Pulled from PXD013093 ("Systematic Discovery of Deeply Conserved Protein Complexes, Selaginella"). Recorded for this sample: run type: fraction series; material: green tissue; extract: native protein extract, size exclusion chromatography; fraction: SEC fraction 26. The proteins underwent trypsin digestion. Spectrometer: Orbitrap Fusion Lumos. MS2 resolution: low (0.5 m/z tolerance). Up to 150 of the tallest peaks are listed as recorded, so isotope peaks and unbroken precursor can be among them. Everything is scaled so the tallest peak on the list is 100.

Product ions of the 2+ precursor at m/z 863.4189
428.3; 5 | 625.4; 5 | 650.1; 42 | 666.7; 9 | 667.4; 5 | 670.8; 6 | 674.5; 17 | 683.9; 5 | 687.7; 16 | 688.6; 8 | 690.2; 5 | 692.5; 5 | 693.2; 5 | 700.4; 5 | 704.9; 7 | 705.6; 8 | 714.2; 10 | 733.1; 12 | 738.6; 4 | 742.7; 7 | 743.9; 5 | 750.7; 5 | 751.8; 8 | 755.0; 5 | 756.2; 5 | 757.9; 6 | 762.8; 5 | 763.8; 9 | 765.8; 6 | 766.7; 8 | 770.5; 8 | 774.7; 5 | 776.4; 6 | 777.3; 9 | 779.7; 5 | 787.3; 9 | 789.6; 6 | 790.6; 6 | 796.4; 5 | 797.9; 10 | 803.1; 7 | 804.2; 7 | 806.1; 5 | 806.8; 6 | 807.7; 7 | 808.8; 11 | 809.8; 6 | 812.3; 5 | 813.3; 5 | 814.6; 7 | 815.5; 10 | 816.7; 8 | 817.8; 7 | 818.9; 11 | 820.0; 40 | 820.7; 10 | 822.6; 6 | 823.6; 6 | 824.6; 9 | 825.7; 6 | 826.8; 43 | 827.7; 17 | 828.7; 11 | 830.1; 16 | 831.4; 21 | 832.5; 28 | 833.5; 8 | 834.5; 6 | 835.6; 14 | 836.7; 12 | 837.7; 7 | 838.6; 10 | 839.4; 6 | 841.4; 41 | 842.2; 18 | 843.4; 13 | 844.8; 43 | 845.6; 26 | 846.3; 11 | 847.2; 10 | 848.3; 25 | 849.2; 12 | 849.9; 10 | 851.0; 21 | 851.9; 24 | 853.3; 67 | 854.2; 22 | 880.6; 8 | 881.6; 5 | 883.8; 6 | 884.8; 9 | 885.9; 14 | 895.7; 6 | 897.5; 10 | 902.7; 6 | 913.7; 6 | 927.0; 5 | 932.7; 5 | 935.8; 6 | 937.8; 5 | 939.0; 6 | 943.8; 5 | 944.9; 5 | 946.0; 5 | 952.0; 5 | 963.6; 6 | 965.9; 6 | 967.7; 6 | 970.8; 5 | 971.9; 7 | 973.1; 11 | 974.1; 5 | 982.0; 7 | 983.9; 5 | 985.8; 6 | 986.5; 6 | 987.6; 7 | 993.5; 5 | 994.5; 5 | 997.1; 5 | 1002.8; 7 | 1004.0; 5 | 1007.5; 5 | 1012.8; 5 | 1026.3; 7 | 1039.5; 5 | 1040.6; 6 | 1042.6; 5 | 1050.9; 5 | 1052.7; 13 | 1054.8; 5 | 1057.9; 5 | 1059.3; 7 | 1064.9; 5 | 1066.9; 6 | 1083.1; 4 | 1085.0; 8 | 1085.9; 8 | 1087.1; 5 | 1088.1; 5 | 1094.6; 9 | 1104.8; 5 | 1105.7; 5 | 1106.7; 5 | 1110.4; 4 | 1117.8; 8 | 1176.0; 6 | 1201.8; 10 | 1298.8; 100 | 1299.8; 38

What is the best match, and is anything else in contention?
SLVQPPSDIDPEWDK
Confidence: 90%

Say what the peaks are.
y11++	650.1
y5	674.5
y12++	714.2
y13++	763.8
y6	789.6
y14++	820.0
b8	824.6
b8 isotope	825.7
y7	902.7
b9	937.8
b10	1052.7
y10	1201.8
y11	1298.8
y11 isotope	1299.8

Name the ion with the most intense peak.
Identity of m/z 1298.8: y11 - the last 11 residues (PPSDIDPEWDK), charge 1+.